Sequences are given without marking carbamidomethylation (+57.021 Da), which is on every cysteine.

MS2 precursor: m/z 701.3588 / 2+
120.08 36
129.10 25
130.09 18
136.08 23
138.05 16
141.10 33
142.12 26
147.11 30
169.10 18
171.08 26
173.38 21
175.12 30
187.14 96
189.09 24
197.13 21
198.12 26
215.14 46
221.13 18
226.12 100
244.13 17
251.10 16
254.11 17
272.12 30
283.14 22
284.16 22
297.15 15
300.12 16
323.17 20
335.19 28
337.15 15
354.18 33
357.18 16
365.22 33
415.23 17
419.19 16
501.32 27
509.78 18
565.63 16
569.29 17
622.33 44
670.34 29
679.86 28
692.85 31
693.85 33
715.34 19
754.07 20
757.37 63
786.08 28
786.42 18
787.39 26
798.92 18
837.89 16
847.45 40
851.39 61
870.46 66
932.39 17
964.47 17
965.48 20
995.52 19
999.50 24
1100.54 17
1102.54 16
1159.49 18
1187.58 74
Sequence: LTSTELSTYASTK (prob. 99%)
Modifications: none | Mass error: -0.3 ppm | Explained intensity: 35% | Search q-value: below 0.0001 | Residues the ladder does not order: L1-T2, Y9-A10, S11-T12
Fragment assignments: [(147.11, "y1"), (335.19, "y3"), (569.29, "y5"), (670.34, "y6"), (757.37, "y7"), (870.46, "y8"), (999.50, "y9"), (1100.54, "y10"), (1187.58, "y11"), (215.14, "b2"), (129.10, "y1-18"), (130.09, "y1-17"), (197.13, "b2-18"), (284.16, "b3-18"), (187.14, "a2"), (692.85, "precursor-17^2+"), (136.08, "immonium Y")]

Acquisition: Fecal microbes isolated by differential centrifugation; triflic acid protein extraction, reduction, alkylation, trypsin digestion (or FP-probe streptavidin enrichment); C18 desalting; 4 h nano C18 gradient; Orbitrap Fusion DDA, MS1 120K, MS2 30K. Conditions of this sample: organism: human gut microbiota; material: fecal microbes (stool). The digestion used trypsin. The mass spectrometer used was Orbitrap Fusion, with HCD as the fragmentation method.